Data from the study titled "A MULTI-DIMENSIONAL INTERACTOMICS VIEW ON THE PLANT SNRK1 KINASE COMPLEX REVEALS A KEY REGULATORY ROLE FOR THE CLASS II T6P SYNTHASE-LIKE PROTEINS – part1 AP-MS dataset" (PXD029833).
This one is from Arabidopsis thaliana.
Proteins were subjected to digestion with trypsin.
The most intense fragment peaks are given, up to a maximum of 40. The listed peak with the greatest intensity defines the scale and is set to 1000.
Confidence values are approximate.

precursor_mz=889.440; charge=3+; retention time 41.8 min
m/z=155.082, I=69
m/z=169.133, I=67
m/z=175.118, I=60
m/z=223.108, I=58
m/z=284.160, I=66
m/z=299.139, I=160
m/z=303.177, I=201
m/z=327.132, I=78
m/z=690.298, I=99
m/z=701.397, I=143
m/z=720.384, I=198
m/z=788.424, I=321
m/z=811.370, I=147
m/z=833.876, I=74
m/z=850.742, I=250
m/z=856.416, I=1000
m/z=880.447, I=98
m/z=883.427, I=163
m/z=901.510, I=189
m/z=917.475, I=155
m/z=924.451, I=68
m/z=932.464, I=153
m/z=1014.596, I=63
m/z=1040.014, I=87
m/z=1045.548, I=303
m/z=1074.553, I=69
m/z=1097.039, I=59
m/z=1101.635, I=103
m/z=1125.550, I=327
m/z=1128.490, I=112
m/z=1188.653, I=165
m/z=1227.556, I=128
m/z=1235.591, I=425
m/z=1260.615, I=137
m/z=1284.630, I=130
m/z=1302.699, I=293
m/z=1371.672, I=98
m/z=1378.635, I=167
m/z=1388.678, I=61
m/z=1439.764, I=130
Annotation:
175.118	y1 +R
303.177	y3 +AG
701.397	y7
788.424	y8 +S
901.510	y9 +L
1014.596	y10 +L
1101.635	y11 +S
1188.653	y12 +S
1302.699	y13 +N
1439.764	y14 +H
720.384	y14++
917.475	y18++
1040.014	y20++ +NM
1097.039	y21++ +N
1125.550	y22++ +G
1235.591	y24++ +GY
856.416	y25+++ +P
1227.556	b12
880.447	y17-NH3++
169.133	a2
883.427	precursor-H2O+++
155.082	internal-PG
Peptide: VPGYGNNMGSLHHNSSLLSGIIDAGR (0.99)
Modified residues: none | Calculated monoisotopic mass: 2665.3031 Da | Matched intensity: 67% | Neutral mass: 2665.298 Da